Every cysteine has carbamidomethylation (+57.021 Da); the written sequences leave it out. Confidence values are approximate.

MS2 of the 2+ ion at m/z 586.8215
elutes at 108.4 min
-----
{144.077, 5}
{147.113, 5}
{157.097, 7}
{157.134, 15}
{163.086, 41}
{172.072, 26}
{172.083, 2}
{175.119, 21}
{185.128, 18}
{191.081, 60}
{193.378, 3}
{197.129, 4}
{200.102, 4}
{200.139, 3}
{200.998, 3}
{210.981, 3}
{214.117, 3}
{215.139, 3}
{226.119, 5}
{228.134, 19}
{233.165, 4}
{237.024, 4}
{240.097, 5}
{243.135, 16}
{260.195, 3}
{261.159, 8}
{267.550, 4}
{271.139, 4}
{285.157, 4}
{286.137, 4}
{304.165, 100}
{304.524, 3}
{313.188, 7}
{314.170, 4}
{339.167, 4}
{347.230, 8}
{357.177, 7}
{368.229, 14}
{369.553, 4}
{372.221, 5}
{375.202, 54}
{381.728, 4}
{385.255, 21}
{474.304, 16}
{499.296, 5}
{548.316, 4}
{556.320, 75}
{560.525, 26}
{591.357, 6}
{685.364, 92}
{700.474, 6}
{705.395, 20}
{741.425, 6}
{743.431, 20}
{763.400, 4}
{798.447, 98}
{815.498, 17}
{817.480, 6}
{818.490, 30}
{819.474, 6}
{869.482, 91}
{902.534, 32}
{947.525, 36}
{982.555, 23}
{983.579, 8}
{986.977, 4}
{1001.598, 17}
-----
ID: [Carbamyl]-FLALEGNPLR (probable)
Modified residues: carbamylation on the N-terminus
Molecular formula: C53H85N15O15
Observed mass: 1171.628 Da
Order not shown by the fragments: P8-L9
Matched peaks:
int GN-28 144.08
int LA-28 157.13
a1 163.09
int GN 172.07
y1 175.12
int LA 185.13
b1 191.08
int LE-28 215.14
int LE 243.14
b2 304.17
int ALE 314.17
y3-17 368.23
b3 375.20
y3 385.26
y4 499.30
y5 556.32
y6 685.36
y7 798.45
y8 869.48

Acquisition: The sample comes from Homo sapiens. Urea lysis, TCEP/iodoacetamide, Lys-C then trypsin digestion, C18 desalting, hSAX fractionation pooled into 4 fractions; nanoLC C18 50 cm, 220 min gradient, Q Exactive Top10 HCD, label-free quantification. The digest was prepared with trypsin. Fragmentation used: HCD.